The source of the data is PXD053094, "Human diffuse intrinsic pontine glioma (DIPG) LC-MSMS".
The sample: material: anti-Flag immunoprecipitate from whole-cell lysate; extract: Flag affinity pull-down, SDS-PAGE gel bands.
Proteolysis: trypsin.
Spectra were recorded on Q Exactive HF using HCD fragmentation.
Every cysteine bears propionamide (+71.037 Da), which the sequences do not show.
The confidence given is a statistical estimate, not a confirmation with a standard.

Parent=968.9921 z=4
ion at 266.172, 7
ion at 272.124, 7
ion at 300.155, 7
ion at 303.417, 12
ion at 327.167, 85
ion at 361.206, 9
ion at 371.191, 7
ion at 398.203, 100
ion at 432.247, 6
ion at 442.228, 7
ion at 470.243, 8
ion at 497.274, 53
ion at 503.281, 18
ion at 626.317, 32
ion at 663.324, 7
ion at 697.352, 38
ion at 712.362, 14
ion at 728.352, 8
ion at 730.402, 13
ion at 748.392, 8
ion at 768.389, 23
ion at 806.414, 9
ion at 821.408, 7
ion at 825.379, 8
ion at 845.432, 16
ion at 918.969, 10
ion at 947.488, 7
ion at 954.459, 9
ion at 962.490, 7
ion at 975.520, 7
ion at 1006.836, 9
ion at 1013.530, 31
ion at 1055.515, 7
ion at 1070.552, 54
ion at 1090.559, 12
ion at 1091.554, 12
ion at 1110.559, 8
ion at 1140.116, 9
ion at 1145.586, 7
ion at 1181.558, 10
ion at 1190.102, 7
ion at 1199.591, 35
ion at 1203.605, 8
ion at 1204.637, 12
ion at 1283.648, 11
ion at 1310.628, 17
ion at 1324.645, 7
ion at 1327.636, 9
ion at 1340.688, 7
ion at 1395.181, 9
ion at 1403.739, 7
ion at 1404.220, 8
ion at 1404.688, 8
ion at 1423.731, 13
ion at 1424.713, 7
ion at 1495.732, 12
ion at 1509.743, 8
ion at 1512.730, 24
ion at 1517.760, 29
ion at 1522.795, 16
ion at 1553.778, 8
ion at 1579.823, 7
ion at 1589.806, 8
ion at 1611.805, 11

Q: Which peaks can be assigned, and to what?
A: 272.124 -> int. EAA, 300.155 -> int. AVE, 327.167 -> b4, 361.206 -> y3, 371.191 -> int. AAVE, 398.203 -> b5, 432.247 -> y4, 470.243 -> int. PMGAL, 497.274 -> b6, 503.281 -> y5, 626.317 -> b7, 697.352 -> b8, 728.352 -> y14 2+, 730.402 -> y7, 768.389 -> b9, 806.414 -> y16 2+, 821.408 -> b10-H2O, 845.432 -> y8, 1013.530 -> y10, 1055.515 -> y20 2+, 1070.552 -> y11, 1190.102 -> y23 2+, 1199.591 -> y12, 1310.628 -> y13-NH3, 1327.636 -> y13, 1395.181 -> y27-NH3 2+, 1512.730 -> y15, 1517.760 -> y29 2+, 1611.805 -> y16

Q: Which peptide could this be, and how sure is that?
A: [Acetyl]-AAAAAVEAAAPMGALWGLVHDFVVGQQEGPADQVAADVK 99%

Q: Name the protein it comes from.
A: MMS19 nucleotide excision repair protein homolog (MMS19, Q96T76), residues 2 to 40.

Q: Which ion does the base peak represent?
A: m/z 398.203 = b5; the first 5 residues (AAAAA), charge 1+.

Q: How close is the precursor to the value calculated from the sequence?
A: Calculation gives m/z 968.9874, hence an error of +4.9 ppm.